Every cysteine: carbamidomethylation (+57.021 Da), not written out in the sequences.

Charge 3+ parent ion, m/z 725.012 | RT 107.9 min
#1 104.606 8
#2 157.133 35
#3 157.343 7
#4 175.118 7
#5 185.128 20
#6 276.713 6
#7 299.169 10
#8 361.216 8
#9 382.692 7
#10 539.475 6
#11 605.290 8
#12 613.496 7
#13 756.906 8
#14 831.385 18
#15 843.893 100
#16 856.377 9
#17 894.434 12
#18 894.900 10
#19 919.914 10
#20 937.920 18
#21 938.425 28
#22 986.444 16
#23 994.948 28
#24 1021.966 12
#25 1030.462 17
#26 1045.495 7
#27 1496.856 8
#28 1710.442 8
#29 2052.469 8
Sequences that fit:
- LANSTPMNELRDPEEDSVR, 90%
Elemental formula: C88H145N27O35S; Calculated mass: 2172.0117 Da; Explained intensity: 73%; Bond coverage: 8 of 18; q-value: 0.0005; Source protein: Cytochrome b-c1 complex subunit Rieske, mitochondrial (LOC112276141, A0A2K1IIJ4); Measured neutral mass: 2172.014 Da; Order not fixed by the main ion series: S4-T5, P6-D12, P13-E14, E15-D16, S17-V18
Fragment matches: 157.13: a2, 175.12: y1, 185.13: b2, 299.17: b3, 361.22: y3, 605.29: y5, 831.39: y7, 843.89: y14^2, 937.92: y16^2, 938.43: y16^2 M+1, 986.44: y17-NH3^2, 994.95: y17^2, 1021.97: y18-NH3^2, 1030.46: y18^2

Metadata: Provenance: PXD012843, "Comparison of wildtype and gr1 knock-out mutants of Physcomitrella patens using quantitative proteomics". Organism of origin: Physcomitrium patens. The sample: material: protonema; treatment: low light; mixed genotypes: wild type background (plastid roGFP2 sensor line) and gr1 knockout. The proteins underwent trypsin digestion. MS/MS on Q Exactive, fragmentation by HCD.